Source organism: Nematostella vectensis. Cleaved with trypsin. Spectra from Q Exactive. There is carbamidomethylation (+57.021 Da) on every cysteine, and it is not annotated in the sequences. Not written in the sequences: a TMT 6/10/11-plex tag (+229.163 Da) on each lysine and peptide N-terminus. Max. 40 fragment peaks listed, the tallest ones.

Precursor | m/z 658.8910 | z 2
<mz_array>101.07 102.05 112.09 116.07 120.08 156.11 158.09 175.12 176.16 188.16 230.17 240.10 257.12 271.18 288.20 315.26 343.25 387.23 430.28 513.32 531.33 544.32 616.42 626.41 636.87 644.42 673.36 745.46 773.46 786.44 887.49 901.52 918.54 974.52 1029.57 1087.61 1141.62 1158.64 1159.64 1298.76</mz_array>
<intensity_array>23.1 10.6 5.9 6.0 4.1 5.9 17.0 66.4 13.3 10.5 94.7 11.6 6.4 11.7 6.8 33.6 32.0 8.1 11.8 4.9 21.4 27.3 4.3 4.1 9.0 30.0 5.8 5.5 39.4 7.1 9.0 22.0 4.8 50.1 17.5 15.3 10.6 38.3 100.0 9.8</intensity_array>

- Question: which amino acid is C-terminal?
  Arginine, R.

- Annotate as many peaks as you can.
  Q immonium	101.07
E immonium	102.05
R-NH3 immonium	112.09
y1-NH3	158.09
y1	175.12
cleaved tag	230.17
AQG internal	257.12
y2-NH3	271.18
y2	288.20
a1	315.26
b1	343.25
b2	430.28
b3-H2O	513.32
b3	531.33
y5	544.32
a4	616.42
b4-H2O	626.41
b4	644.42
y6	673.36
a5	745.46
b5	773.46
y7	786.44
y8	887.49
y9	974.52
b8	1029.57

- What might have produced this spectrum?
  LSTLEAQGIR [98%]